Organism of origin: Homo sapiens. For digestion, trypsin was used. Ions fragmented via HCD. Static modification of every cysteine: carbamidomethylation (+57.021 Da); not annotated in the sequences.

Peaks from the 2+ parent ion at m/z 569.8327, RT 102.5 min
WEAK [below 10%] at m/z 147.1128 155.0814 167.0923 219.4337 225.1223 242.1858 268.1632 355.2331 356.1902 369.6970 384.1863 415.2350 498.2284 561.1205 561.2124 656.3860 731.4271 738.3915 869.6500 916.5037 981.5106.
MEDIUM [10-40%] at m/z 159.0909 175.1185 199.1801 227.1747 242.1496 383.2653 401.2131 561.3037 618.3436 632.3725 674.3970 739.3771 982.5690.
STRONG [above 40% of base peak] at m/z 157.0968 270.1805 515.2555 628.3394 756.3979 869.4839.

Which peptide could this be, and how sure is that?
(carb)-LLLQINPER
ID confidence: confident, 99%
Also possible: none

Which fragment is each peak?
b1 at 157.0968; y1 at 175.1185; internal LL-CO at 199.1801; internal LL at 227.1747; internal LQ at 242.1496; a2 at 242.1858; b2 at 270.1805; internal LLQ at 355.2331; internal QIN at 356.1902; y6-H2O^2+ at 369.6970; b3 at 383.2653; y3-NH3 at 384.1863; y3 at 401.2131; y4-NH3 at 498.2284; y4 at 515.2555; y5 at 628.3394; y6-H2O at 738.3915; y6-NH3 at 739.3771; y6 at 756.3979; y7 at 869.4839; y8 at 982.5690

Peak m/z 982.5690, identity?
The ion at m/z 982.5690 is y8, corresponding to the last 8 residues (LLQINPER), charge 1+.